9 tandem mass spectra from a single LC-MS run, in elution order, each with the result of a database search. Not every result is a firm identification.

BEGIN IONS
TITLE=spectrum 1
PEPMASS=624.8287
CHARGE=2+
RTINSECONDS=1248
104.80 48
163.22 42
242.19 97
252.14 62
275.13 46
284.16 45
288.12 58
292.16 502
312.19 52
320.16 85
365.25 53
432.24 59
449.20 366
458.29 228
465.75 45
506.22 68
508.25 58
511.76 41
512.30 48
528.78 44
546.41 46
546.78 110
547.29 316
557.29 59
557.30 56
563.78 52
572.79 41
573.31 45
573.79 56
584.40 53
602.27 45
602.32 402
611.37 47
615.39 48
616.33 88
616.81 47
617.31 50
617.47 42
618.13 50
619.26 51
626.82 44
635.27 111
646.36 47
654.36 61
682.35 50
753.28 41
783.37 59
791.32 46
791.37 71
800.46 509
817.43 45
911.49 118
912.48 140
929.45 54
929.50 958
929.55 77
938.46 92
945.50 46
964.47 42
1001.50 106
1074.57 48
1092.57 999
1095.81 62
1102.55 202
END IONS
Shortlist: {"[+57.0215]-VYEGERPLTK": 0.85}
Marked peaks: 1092.57 -> y9, 929.50 -> y8, 800.46 -> y7, 292.16 -> a2, 449.20 -> b3, 458.29 -> y4, 1102.55 -> b9, 912.48 -> y8-NH3, 911.49 -> y8-H2O, 635.27 -> b5, 546.78 -> y9++, 1001.50 -> b8, 320.16 -> b2, 791.37 -> b6, 506.22 -> b4, 1074.57 -> y9-H2O

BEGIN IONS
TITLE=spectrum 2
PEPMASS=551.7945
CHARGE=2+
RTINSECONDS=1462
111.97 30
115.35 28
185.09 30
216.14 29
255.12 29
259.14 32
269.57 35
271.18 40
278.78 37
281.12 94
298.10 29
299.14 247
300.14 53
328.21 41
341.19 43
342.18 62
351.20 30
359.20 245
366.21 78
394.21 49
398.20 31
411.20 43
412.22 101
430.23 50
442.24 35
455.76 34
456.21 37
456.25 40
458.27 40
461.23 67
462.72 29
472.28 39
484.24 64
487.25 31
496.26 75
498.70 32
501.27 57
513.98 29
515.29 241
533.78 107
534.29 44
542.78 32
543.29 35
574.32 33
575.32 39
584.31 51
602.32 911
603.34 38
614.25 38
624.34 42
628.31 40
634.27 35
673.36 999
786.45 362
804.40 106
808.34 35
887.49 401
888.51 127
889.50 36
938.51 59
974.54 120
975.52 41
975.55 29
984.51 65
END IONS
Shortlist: {"[+57.0215]-ASTLASGVPSR": 0.70}
Marked peaks: 673.36 -> y7, 602.32 -> y6, 887.49 -> y9, 786.45 -> y8, 299.14 -> b3-H2O, 359.20 -> y3, 515.29 -> y5, 412.22 -> b4-H2O, 342.18 -> y3-NH3, 501.27 -> b5, 584.31 -> y6-H2O, 430.23 -> b4, 341.19 -> y3-H2O, 458.27 -> y4, 543.29 -> parent-NH3++, 542.78 -> parent-H2O++

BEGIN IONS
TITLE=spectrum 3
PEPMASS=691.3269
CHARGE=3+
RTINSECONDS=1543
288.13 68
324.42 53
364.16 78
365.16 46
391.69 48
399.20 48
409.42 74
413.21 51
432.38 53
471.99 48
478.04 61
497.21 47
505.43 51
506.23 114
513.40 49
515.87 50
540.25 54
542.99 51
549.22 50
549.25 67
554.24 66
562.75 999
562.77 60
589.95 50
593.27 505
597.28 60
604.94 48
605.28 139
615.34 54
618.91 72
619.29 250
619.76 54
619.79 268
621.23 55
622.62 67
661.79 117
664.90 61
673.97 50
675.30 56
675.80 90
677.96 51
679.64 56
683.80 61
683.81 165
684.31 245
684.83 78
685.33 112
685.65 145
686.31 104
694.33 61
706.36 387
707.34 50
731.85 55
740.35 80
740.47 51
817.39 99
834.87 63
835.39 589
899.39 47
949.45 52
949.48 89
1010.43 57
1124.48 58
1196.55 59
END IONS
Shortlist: {"TGVH[+57.0215]HYSGNNIELGTAC[+57.0215]GK": 0.15, "TGVHH[+57.0215]YSGNNIELGTAC[+57.0215]GK": 0.15}
The peaks do not settle the modification site.
Marked peaks (top candidate): 562.75 -> b10++, 835.39 -> y8, 593.27 -> y6, 706.36 -> y7, 619.79 -> b11++ M+1, 619.29 -> b11++, 684.31 -> b12++ M+1, 683.81 -> b12++, 685.65 -> parent-NH3+++, 685.33 -> parent-H2O+++, 817.39 -> y8-H2O, 675.80 -> b12-NH3++ M+1, 740.35 -> b13++, 364.16 -> y3, 288.13 -> y6-H2O++, 554.24 -> b10-NH3++, 1124.48 -> b10, 1010.43 -> b9, 675.30 -> b12-NH3++, 731.85 -> b13-NH3++, 497.21 -> b9-NH3++, 899.39 -> y16-NH3++

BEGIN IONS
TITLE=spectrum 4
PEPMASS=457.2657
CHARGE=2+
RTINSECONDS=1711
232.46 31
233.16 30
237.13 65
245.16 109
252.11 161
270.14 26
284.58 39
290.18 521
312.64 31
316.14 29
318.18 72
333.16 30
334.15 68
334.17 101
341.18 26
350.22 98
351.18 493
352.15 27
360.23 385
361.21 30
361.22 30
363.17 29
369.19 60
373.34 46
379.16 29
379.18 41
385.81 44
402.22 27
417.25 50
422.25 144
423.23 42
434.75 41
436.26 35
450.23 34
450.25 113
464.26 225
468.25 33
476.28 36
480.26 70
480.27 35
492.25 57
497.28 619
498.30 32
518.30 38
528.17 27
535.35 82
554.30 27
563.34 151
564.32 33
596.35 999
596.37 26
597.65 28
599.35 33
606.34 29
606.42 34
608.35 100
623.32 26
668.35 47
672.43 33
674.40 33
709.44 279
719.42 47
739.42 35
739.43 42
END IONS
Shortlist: {"[+57.0215]-FLVHNVK": 0.85}
Marked peaks: 596.35 -> y5, 497.28 -> y4, 290.18 -> a2, 351.18 -> int(VHN), 360.23 -> y3, 709.44 -> y6, 464.26 -> int(LVHN), 252.11 -> int(HN), 450.25 -> int(VHNV), 350.22 -> int(LVH), 318.18 -> b2, 480.26 -> y4-NH3, 417.25 -> b3, 668.35 -> b5, 554.30 -> b4

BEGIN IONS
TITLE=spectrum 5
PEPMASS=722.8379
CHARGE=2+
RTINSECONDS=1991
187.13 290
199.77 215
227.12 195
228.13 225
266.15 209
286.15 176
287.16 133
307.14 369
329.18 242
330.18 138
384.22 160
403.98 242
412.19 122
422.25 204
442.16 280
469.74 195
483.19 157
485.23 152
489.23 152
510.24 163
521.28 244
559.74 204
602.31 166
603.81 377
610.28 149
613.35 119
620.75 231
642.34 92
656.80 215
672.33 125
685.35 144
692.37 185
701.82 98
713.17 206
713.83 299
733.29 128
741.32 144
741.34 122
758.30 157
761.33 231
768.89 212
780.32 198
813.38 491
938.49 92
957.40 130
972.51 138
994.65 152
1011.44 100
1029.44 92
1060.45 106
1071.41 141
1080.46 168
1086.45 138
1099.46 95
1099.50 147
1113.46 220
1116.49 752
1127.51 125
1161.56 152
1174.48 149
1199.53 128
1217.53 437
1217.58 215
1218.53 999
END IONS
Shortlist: {"[+57.0215]-GITSSEEYTLC[+57.0215]K": 0.70}
Marked peaks: 1116.49 -> y9, 813.38 -> y6, 1217.53 -> y10, 307.14 -> y2, 713.83 -> parent-H2O++, 521.28 -> y4, 329.18 -> b3, 761.33 -> b7, 228.13 -> b2, 656.80 -> y11-H2O++, 485.23 -> b5-H2O, 1199.53 -> y10-H2O, 1011.44 -> y8-H2O, 1099.46 -> y9-NH3, 1029.44 -> y8

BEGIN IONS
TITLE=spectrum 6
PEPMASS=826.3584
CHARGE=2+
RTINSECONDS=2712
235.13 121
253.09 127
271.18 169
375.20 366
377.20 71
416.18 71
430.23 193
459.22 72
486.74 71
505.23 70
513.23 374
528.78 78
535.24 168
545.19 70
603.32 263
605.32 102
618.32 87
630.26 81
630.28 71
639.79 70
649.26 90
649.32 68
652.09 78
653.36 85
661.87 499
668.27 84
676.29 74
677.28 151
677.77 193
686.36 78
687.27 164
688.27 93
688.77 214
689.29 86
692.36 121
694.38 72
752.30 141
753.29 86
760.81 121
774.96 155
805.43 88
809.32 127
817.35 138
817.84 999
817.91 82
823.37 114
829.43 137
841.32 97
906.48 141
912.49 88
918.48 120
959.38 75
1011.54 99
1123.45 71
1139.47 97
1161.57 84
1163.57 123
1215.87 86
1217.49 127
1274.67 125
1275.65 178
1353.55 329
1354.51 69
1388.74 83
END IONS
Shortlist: {"[+57.0215]-QLHDDYFYHDEL": 0.30}
Marked peaks: 817.84 -> parent-NH3++, 513.23 -> y4, 1353.55 -> y10, 271.18 -> a2, 687.27 -> b10-H2O++, 677.28 -> y10++, 752.30 -> b11-NH3++, 817.35 -> parent-H2O++, 760.81 -> b11++, 823.37 -> y6, 1139.47 -> b8, 649.26 -> b5-NH3, 668.27 -> y10-H2O++, 630.26 -> b9-NH3++, 959.38 -> b7-NH3, 676.29 -> y5

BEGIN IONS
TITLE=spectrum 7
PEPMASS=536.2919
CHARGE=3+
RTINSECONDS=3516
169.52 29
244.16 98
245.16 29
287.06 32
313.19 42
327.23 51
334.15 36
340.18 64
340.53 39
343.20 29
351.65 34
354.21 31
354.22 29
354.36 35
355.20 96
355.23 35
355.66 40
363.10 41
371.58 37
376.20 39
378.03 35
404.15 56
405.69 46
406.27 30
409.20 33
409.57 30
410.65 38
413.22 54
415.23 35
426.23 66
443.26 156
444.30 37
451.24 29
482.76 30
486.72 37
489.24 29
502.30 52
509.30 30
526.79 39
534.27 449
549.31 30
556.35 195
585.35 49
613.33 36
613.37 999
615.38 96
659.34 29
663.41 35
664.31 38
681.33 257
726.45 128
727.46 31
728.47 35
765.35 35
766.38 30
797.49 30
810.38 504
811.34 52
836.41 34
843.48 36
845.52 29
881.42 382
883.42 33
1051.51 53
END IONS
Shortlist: {"[+57.0215]-HPELFEALGIAQPK": 0.65, "H[+57.0215]PELFEALGIAQPK": 0.05}
The peaks do not settle the modification site.
Marked peaks (top candidate): 613.37 -> y6, 810.38 -> b6, 534.27 -> b4, 881.42 -> b7, 681.33 -> b5, 556.35 -> y5, 443.26 -> y4, 726.45 -> y7, 244.16 -> y2, 355.20 -> y3-NH3, 426.23 -> y4-NH3, 1051.51 -> b9, 405.69 -> b6++, 313.19 -> int(IAQ), 355.23 -> int(ALGI), 354.21 -> y3-H2O, 797.49 -> y8

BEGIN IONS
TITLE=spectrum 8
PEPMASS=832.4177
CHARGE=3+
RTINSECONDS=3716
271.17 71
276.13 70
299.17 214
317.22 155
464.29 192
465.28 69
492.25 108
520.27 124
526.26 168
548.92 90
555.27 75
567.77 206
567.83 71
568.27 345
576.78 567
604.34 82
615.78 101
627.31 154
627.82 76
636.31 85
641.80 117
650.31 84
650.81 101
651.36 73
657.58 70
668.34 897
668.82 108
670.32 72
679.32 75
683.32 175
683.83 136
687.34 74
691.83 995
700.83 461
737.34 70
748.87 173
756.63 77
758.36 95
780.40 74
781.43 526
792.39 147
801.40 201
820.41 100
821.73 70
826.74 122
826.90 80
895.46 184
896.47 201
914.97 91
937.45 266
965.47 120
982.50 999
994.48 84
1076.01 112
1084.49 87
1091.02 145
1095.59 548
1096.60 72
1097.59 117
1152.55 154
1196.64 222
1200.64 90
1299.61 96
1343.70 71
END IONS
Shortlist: {"[+57.0215]-LQPHEFQGGTFTISNLGM[+15.9949]FGIK": 0.50, "LQPH[+57.0215]EFQGGTFTISNLGM[+15.9949]FGIK": 0.05}
The peaks do not settle the modification site.
Marked peaks (top candidate): 982.50 -> y9, 691.83 -> b12-H2O++, 668.34 -> y6, 576.78 -> b10++, 1095.59 -> y10, 781.43 -> y7, 700.83 -> b12++, 568.27 -> b10-NH3++, 937.45 -> b7, 1196.64 -> y11, 299.17 -> b2, 567.77 -> b10-H2O++, 896.47 -> y8 M+1, 464.29 -> y4, 895.46 -> y8, 748.87 -> b13-NH3++, 526.26 -> b9++, 317.22 -> y3, 1152.55 -> b10, 826.74 -> parent-NH3+++, 965.47 -> y9-NH3, 641.80 -> b11-NH3++, 650.81 -> b11++ M+1, 1299.61 -> b11, 994.48 -> b8, 650.31 -> b11++, 271.17 -> a2, 1343.70 -> y12

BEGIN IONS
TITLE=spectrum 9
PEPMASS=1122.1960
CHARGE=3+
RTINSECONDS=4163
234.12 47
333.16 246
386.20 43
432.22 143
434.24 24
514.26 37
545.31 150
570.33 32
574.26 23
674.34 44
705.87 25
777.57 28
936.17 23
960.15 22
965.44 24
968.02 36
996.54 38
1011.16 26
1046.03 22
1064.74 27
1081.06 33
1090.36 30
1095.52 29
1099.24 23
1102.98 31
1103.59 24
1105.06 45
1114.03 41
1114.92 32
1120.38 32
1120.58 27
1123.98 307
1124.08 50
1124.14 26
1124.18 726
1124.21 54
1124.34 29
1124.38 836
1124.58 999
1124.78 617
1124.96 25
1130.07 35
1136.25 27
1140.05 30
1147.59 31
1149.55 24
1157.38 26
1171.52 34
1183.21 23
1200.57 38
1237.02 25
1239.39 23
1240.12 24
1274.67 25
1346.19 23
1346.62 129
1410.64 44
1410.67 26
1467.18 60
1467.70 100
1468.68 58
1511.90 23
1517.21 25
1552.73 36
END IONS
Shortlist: {"[+57.0215]-GFAVLEYETAEMAEEAQQQADGLSLGGSHLR": 0.35}
Marked peaks: 333.16 -> b3, 545.31 -> b5, 432.22 -> b4, 1467.18 -> y27++, 234.12 -> a2, 1410.64 -> y26++, 674.34 -> b6, 1114.03 -> y21++, 996.54 -> y10, 1149.55 -> y22++

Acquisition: The sample originates from Homo sapiens. Recorded for this sample: strain: FreeStyle 293-F; material: cells; treatment: GIP (1-42); dose: 1 µM; time: 10 min. The peptides result from digestion with trypsin.